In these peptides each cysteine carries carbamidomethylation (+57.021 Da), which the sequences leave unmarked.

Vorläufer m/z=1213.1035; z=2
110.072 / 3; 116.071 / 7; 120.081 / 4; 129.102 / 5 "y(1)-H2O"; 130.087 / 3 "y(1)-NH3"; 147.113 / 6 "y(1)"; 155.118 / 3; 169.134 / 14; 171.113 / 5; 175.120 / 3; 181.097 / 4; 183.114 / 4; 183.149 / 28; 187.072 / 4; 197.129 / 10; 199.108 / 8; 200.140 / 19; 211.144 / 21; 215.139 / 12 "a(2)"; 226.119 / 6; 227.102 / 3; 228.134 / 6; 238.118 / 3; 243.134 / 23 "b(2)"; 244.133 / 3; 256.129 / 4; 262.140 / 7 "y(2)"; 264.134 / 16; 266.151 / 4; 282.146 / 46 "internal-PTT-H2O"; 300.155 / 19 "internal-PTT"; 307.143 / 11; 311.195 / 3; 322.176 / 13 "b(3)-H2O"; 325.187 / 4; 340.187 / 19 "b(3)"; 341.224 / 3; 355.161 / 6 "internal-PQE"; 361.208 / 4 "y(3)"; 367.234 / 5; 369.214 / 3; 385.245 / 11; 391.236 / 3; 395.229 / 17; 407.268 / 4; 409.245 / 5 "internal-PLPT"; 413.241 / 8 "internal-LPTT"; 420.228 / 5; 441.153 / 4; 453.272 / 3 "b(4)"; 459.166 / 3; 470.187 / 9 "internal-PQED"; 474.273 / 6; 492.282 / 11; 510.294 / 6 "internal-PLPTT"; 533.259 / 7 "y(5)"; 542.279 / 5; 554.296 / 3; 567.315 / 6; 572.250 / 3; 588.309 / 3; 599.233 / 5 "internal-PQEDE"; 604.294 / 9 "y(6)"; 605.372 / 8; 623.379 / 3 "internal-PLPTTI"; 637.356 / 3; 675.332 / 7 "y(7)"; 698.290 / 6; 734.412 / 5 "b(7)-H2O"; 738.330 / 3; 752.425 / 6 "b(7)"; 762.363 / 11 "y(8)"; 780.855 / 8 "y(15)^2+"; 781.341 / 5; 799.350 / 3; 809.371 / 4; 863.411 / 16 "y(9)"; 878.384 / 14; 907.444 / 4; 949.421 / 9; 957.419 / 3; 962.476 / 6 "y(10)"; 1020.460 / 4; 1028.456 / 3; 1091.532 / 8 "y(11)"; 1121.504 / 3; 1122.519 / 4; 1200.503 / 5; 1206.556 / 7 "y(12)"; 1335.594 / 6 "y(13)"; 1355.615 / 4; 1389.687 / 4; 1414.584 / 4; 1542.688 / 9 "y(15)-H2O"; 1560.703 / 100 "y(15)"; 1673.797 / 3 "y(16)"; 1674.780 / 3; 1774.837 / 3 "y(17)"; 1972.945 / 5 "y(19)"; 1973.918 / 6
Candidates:
1. ELPLPTTIPQEDEVTSAAGDVDK, confident
Mods: none; Calculated monoisotopic mass: 2424.1908 Da; Mass error: +0.7 ppm; Cleavages seen: 18 of 22; Neutral mass: 2424.192 Da; Order not shown by the fragments: E1-L2, P5-T6, P9-Q10, G19-D20

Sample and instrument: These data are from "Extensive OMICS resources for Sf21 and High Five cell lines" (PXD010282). Species listed for the study: Spodoptera frugiperda and Trichoplusia ni. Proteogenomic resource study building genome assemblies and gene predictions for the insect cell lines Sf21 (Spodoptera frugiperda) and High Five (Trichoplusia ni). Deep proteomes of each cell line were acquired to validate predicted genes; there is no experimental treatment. Sample details: strain: Sf21; material: cells; extract: tryptic peptides, high pH reversed-phase prefractionated; method: MaxQuant Andromeda peak list, HCD FTMS. Protein cleavage by trypsin. Note that fragments of known charge are reported as if singly charged.